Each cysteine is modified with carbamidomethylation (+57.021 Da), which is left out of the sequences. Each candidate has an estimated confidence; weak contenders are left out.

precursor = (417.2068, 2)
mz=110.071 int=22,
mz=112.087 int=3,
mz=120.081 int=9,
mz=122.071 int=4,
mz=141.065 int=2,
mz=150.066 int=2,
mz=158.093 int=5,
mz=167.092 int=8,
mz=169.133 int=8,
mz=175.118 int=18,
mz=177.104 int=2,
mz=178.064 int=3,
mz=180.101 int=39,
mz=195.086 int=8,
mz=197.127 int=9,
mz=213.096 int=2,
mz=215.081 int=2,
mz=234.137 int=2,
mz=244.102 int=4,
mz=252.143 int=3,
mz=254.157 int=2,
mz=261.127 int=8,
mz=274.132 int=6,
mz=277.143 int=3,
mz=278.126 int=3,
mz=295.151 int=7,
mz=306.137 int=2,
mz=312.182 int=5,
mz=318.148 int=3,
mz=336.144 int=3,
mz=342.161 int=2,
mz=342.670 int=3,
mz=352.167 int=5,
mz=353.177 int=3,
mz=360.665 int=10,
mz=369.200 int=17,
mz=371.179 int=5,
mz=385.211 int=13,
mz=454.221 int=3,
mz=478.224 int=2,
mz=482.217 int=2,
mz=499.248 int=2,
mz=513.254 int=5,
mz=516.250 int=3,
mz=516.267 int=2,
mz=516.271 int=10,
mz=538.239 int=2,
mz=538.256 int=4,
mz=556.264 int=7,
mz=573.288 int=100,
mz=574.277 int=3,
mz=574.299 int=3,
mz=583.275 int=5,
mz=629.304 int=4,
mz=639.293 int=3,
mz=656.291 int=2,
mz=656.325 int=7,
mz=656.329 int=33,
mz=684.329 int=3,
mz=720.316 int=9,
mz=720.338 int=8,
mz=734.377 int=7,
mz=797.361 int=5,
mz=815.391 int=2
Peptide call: LM(ox)GFGHR
Posterior probability: 98%
Modified residues: oxidation on M2; Elemental formula: C36H56N12O9S; Theoretical neutral mass: 832.4014 Da; Error: -2.8 ppm; Share of listed intensity explained: 56%; Bonds covered: 6 of 6; Residues the ladder does not order: none
Interpreted peaks:
y5	573.288
immonium H	110.071
y1	175.118
y3	369.200
prec-CH4SO(2+)	385.211
y6(2+)	360.665
b2-CH4SO	197.127
y6	720.316
immonium F	120.081
b2	261.127
internal GH-CO	167.092
internal GH	195.086
y6-CH4SO	656.325
y5-NH3	556.264
y2-NH3	295.151
y1-NH3	158.093
y2	312.182
y3-NH3	352.167
b3	318.148
immonium R-NH3	112.087
y4	516.267

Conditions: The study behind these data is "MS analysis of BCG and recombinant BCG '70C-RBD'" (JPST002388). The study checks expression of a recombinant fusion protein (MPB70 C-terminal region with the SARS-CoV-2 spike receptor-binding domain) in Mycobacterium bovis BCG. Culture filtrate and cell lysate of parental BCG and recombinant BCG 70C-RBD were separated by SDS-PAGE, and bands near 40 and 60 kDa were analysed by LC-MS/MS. Experimental condition: organism: Mycobacterium bovis BCG; medium: Sauton medium; extract: SDS-PAGE gel band, in-gel trypsin digest. Digestion of the proteins employed trypsin. Tandem mass spectra were obtained on TripleTOF 5600.